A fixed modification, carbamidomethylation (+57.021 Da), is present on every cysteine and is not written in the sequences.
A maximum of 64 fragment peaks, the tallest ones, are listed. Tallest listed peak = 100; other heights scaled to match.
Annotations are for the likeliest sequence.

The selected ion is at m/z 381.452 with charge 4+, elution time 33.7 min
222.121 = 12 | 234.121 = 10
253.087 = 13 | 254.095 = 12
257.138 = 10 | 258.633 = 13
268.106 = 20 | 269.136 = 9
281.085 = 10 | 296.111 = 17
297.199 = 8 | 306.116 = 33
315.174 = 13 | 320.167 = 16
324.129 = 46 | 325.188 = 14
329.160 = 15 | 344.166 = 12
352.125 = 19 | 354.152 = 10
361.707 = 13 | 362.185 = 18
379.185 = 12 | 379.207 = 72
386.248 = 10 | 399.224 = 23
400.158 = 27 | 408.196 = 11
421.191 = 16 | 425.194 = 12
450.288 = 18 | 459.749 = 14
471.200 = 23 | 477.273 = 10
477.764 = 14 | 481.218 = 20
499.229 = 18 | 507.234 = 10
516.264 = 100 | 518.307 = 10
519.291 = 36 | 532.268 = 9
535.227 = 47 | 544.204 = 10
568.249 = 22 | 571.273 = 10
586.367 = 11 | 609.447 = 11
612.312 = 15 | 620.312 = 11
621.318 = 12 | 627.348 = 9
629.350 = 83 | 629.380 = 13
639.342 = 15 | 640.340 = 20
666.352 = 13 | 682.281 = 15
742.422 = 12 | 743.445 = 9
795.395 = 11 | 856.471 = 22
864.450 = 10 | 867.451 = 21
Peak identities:
mz,ion
379.207,y3 +FGR
516.264,y4 +H
258.633,y4^2
629.350,y5 +L
315.174,y5^2
742.422,y6 +I
856.471,y7 +N
477.273,y8^2 +P
499.229,b4
362.185,y3-NH3
612.312,y5-NH3
481.218,b4-H2O
324.129,internal-HDA
325.188,internal-PNI
400.158,internal-FHD
Proposed sequence: VFHDAPNILHFGR (99%)
Modified residues: none
Molecular formula: C71H103N21O17
Calculated monoisotopic mass: 1521.7841 Da
Intensity explained: 40%
Protein match: Methionine aminopeptidase (map, A0A0H3C9X3)
Neutral mass: 1521.779 Da
Order not shown by the fragments: V1-D4, F11-R13

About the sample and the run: Derived from Caulobacter vibrioides NA1000. Recorded for this sample: strain: NA1000; medium: PYE. Digested with trypsin. Source instrument: timsTOF Pro.